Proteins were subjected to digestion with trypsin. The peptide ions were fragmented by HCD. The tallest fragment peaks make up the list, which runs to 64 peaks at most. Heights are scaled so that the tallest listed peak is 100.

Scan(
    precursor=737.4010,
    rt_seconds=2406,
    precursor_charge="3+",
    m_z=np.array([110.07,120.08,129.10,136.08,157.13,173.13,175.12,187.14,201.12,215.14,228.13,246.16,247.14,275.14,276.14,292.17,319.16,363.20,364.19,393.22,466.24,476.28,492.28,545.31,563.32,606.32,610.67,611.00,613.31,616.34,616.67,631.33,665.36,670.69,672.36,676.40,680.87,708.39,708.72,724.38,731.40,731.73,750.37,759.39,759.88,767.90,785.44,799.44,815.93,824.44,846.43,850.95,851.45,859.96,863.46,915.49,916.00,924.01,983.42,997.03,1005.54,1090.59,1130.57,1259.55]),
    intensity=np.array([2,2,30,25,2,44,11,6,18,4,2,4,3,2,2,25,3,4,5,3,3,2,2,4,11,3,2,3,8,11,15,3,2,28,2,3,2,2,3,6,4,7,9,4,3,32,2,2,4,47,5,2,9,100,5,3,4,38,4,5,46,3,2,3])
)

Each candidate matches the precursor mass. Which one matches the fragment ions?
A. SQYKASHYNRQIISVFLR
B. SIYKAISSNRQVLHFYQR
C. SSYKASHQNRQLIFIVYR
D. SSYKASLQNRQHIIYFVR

B fits best. Matched b and y ions per candidate: 1 for A, 19 for B, 1 for C and 1 for D.

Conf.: 0.99
Explained peaks: 859.96 (y14^2) | 824.44 (y13^2) | 1005.54 (y16^2) | 173.13 (a2) | 924.01 (y15^2) | 767.90 (y12^2) | 670.69 (y16^3) | 292.17 (internal YK) | 136.08 (Y immonium) | 201.12 (b2) | 616.67 (y15^3 iso1) | 616.34 (y15^3) | 563.32 (b5) | 175.12 (y1) | 750.37 (y5) | 851.45 (y14-17^2) | 613.31 (y4) | 731.73 (precursor-17^3) | 724.38 (y11^2) | 863.46 (y6) | 846.43 (y6-17) | 997.03 (y16-17^2) | 364.19 (b3) | 759.39 (y12-17^2) | 815.93 (y13-17^2) | 545.31 (b5-18) | 363.20 (internal YKA) | 916.00 (y15-17^2 iso1) | 731.40 (precursor-18^3) | 708.72 (y17^3 iso1) | 676.40 (b6) | 915.49 (y15-17^2) | 466.24 (y3) | 1090.59 (y8) | 120.08 (F immonium) | 476.28 (internal IYKA) | 228.13 (internal QV) | 492.28 (b4) | 850.95 (y14-18^2) | 110.07 (H immonium) | 799.44 (b14^2) | 672.36 (y10-17^2) | 680.87 (y10^2) | 708.39 (y17^3)